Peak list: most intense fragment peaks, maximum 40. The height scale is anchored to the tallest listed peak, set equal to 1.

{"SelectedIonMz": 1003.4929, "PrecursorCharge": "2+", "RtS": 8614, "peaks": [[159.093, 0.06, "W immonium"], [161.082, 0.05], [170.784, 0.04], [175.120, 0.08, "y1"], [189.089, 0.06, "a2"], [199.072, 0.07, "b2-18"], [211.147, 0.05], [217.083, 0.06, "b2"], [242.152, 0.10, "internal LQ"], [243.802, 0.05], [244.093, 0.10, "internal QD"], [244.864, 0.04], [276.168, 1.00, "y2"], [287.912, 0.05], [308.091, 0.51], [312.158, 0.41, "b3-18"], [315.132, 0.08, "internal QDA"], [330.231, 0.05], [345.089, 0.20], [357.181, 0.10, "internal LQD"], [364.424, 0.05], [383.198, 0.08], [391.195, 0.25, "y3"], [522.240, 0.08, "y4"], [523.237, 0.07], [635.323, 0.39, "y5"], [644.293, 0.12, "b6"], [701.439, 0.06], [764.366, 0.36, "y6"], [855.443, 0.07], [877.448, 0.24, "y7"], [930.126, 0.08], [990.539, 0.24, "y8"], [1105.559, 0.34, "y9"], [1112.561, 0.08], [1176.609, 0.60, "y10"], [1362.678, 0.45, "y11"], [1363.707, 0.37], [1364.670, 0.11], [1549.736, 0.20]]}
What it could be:
#1 DTLQDAWADLLELMDTR (probable)
Elemental formula: C86H136N22O31S | Precursor error: +12.5 ppm | Explained intensity: 70% | Backbone bonds with an ion: 12 of 16 | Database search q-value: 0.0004 | Measured neutral mass: 2004.971 Da | Residues the ladder does not order: D1-T2, L3-A6

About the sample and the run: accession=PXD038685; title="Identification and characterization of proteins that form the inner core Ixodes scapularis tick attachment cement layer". The study covers Ixodes scapularis and Oryctolagus cuniculus. Experimental condition: extract: urea protein extract, trypsin digest. Protein cleavage by trypsin. What were the spectra measured on? Q Exactive HF.